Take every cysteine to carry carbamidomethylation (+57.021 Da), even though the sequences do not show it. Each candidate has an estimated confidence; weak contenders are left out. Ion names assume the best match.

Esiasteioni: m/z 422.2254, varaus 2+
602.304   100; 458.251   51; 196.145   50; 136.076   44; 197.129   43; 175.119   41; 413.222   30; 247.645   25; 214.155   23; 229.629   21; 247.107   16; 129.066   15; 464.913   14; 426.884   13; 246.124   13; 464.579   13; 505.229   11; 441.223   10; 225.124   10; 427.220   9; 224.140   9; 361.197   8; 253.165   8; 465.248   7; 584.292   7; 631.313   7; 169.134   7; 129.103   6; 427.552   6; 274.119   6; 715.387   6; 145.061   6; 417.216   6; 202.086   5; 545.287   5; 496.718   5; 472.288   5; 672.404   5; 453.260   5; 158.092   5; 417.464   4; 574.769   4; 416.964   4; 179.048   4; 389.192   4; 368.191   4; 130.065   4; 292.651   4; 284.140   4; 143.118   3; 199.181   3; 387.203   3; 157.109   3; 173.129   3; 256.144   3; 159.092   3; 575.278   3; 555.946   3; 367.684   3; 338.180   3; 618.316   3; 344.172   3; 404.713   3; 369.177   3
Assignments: {"175.119": "y1", "361.197": "y2", "458.251": "y3", "545.287": "y4", "602.304": "y5", "715.387": "y6", "157.109": "y1-H2O", "158.092": "y1-NH3", "344.172": "y2-NH3", "441.223": "y3-NH3", "584.292": "y5-H2O", "292.651": "y5-H2O 2+", "224.140": "b2-H2O", "225.124": "b2-NH3", "368.191": "b4-H2O", "369.177": "b4-NH3", "465.248": "b5-H2O", "214.155": "a2", "413.222": "precursor-H2O 2+", "145.061": "int. GS", "256.144": "int. PW-CO", "284.140": "int. PW", "159.092": "imm(W)"}
Putative peptide: QIGSPWR
Estimated probability: 0.98
Mods: none; Elemental formula: C38H58N12O10; Calculated monoisotopic mass: 842.4399 Da; Bond coverage: 6 of 6; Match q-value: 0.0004; Termini: one end was not made by the enzyme; Order taken from the database: none

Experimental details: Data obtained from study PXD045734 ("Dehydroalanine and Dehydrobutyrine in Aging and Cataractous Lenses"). Biological source: Homo sapiens. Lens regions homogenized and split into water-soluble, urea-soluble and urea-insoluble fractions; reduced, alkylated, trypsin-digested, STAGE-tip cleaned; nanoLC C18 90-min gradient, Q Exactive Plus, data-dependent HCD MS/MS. The sample: material: lens fiber cells; extract: urea-insoluble fraction; lens region: outer nucleus. Digestion: trypsin. Precursor fragmentation: HCD.